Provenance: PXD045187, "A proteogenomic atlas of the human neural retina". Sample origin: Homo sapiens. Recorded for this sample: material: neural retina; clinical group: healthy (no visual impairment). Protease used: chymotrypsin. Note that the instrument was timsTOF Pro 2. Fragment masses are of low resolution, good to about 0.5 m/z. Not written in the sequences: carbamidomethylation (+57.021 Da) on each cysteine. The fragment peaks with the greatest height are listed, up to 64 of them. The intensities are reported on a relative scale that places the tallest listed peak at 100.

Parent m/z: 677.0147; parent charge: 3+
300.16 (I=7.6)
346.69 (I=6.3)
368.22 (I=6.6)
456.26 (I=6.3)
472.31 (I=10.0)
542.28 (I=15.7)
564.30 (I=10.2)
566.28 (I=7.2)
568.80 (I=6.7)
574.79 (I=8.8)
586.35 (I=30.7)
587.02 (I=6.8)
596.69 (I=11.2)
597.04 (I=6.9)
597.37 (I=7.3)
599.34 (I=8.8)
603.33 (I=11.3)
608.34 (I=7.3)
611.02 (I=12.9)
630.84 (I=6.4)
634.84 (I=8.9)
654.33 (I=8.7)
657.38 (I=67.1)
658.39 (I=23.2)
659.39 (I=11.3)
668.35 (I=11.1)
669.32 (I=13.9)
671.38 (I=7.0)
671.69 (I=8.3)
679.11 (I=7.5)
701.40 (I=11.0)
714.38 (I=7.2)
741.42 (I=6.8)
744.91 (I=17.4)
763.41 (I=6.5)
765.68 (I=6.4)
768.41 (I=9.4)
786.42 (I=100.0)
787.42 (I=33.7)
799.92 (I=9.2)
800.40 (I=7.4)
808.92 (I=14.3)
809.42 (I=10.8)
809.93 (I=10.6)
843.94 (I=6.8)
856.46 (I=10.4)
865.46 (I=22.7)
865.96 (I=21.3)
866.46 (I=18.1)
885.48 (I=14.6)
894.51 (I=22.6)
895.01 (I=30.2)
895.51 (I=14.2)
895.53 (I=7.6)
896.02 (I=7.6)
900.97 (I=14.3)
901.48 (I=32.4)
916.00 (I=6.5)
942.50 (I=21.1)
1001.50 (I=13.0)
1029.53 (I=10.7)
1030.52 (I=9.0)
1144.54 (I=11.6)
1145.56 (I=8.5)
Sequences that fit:
#1 NNALESKTAASGVEANSRPL (prob. 0.99)
Modifications: none | Elemental formula: C83H141N27O32 | Theoretical neutral mass: 2028.0236 Da | Bond coverage: 10 of 19 | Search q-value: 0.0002 | Source protein: PDZ and LIM domain protein 1 (PDLIM1, O00151) | Precursor neutral mass: 2028.022 Da
Ions assigned:
472.31 y4
586.35 y5
657.38 y6
786.42 y7
885.48 y8
942.50 y9
1029.53 y10
808.92 y16^2
865.46 y17^2
300.16 b3
542.28 b5
1144.54 b12
368.22 y3-NH3
768.41 y7-H2O
799.92 y16-H2O^2
856.46 y17-H2O^2
900.97 b18^2 or y18^2
658.39 y6+i
787.42 y7+i
1145.56 b12+i